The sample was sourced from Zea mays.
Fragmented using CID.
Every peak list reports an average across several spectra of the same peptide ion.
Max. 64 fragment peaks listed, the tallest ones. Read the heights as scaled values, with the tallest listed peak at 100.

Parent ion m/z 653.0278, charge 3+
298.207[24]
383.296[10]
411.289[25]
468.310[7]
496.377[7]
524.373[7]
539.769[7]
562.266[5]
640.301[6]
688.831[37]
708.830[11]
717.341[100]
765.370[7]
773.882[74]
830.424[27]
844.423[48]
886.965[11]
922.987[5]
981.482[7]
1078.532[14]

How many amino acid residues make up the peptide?
Its length is 19 residues.

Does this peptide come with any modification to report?
No, nothing to report.

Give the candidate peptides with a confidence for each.
LALLLGPSNPHPGAEMALR (prob. 99%)

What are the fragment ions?
717.341 (y14^2+), 773.882 (y15^2+), 844.423 (y8), 688.831 (y13^2+), 830.424 (y16^2+), 411.289 (b4), 298.207 (b3), 1078.532 (y10), 886.965 (y17^2+), 708.830 (y14-17^2+), 383.296 (a4), 539.769 (y10^2+), 765.370 (y15-17^2+), 524.373 (b5), 496.377 (a5), 981.482 (y9), 640.301 (y12^2+)

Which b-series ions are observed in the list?
b3, b4 and b5.

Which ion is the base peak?
m/z 717.341: y14^2+, the last 14 residues (GPSNPHPGAEMALR), charge 2+.